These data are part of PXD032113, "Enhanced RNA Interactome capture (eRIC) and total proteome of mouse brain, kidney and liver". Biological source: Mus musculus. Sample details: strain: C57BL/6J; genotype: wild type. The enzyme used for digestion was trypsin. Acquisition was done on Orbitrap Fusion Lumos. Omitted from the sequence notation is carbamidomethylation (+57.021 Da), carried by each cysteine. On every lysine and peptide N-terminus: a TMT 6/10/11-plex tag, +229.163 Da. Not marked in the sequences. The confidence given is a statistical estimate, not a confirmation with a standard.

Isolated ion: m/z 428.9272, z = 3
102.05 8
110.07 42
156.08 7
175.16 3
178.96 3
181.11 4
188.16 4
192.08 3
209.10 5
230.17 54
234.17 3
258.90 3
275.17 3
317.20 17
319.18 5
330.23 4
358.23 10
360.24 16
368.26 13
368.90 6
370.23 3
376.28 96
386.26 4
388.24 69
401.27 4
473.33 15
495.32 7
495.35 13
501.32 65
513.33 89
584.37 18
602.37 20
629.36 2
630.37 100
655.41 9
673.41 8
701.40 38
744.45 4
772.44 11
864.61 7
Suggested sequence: SALEAAHK
Conf.: confident
Modifications: only the fixed ones; Chemical formula: C51[13C]8H99N13[15N]2O16; Monoisotopic mass: 1283.7603 Da; Precursor mass error: -0.4 ppm; Bonds covered: 7 of 7; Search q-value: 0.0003; Protein match: Alcohol dehydrogenase class-3 (Adh5, P28474); Order taken from the database: none
Ion assignments: y(1) = 376.28, y(2) = 513.33, y(3) = 584.37, y(4) = 655.41, b(1) = 317.20, b(2) = 388.24, b(3) = 501.32, b(4) = 630.37, b(5) = 701.40, b(6) = 772.44, y(2)-H2O = 495.32, b(2)-H2O = 370.23, a(2) = 360.24, a(3) = 473.33, a(4) = 602.37, a(5) = 673.41, a(6) = 744.45, internal AH-CO = 181.11, internal AH = 209.10, immonium E = 102.05, immonium H = 110.07, intact tag = 230.17